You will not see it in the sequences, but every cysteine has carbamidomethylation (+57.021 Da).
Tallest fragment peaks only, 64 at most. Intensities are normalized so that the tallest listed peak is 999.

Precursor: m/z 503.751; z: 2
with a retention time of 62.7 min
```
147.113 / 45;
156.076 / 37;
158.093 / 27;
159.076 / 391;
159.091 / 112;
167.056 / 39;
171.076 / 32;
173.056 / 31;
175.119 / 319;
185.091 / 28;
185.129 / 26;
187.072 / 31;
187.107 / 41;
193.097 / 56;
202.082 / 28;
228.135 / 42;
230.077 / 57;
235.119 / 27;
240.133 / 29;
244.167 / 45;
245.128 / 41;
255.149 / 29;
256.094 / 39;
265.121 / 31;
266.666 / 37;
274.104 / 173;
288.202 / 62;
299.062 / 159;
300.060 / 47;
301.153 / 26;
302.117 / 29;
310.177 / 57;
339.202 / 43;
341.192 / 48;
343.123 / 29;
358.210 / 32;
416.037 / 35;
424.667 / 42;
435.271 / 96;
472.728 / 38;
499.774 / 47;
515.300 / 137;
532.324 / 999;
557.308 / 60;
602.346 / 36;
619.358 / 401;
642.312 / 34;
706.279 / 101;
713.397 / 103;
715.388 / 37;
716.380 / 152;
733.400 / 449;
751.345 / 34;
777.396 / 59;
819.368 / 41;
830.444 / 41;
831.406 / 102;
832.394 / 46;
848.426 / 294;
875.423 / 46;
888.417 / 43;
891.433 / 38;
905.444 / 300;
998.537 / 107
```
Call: TGDNSPFIR
Conf.: very high, 99%
Runners-up: none
Modifications: none | Calculated mass: 1005.4880 Da | Share of listed intensity explained: 68% | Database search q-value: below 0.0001 | Protein: Polyphosphate kinase (ppk, A0A1Z3NAR5) | Observed mass: 1005.487 Da | Order not fixed by the main ion series: none
Fragment assignments:
```
147.113 / 45 <unassigned>;
156.076 / 37 <unassigned>;
158.093 / 27 <y1-NH3>;
159.076 / 391 <b2>;
159.091 / 112 <unassigned>;
167.056 / 39 <unassigned>;
171.076 / 32 <unassigned>;
173.056 / 31 <internal GD>;
175.119 / 319 <y1>;
185.091 / 28 <internal SP>;
185.129 / 26 <unassigned>;
187.072 / 31 <unassigned>;
187.107 / 41 <unassigned>;
193.097 / 56 <unassigned>;
202.082 / 28 <internal NS>;
228.135 / 42 <unassigned>;
230.077 / 57 <internal DN>;
235.119 / 27 <unassigned>;
240.133 / 29 <unassigned>;
244.167 / 45 <unassigned>;
245.128 / 41 <internal PF>;
255.149 / 29 <unassigned>;
256.094 / 39 <b3-H2O>;
265.121 / 31 <unassigned>;
266.666 / 37 <y4 2+>;
274.104 / 173 <b3>;
288.202 / 62 <y2>;
299.062 / 159 <unassigned>;
300.060 / 47 <unassigned>;
301.153 / 26 <unassigned>;
302.117 / 29 <unassigned>;
310.177 / 57 <unassigned>;
339.202 / 43 <unassigned>;
341.192 / 48 <unassigned>;
343.123 / 29 <unassigned>;
358.210 / 32 <internal PFI>;
416.037 / 35 <unassigned>;
424.667 / 42 <unassigned>;
435.271 / 96 <y3>;
472.728 / 38 <unassigned>;
499.774 / 47 <unassigned>;
515.300 / 137 <y4-NH3>;
532.324 / 999 <y4>;
557.308 / 60 <unassigned>;
602.346 / 36 <unassigned>;
619.358 / 401 <y5>;
642.312 / 34 <unassigned>;
706.279 / 101 <unassigned>;
713.397 / 103 <unassigned>;
715.388 / 37 <y6-H2O>;
716.380 / 152 <y6-NH3>;
733.400 / 449 <y6>;
751.345 / 34 <unassigned>;
777.396 / 59 <unassigned>;
819.368 / 41 <unassigned>;
830.444 / 41 <unassigned>;
831.406 / 102 <y7-NH3>;
832.394 / 46 <unassigned>;
848.426 / 294 <y7>;
875.423 / 46 <unassigned>;
888.417 / 43 <y8-NH3>;
891.433 / 38 <unassigned>;
905.444 / 300 <y8>;
998.537 / 107 <unassigned>
```

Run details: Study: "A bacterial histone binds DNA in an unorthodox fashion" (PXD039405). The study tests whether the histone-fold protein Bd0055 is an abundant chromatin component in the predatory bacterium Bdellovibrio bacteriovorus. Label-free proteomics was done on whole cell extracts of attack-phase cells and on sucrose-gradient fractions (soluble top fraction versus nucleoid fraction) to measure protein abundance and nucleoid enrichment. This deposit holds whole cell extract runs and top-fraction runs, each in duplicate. Conditions of this sample: organism: Bdellovibrio bacteriovorus; material: cells; extract: whole cell extract; method: Q Exactive, HCD, 120 min gradient. Digestion enzyme: trypsin. The technique used to fragment the peptides was HCD.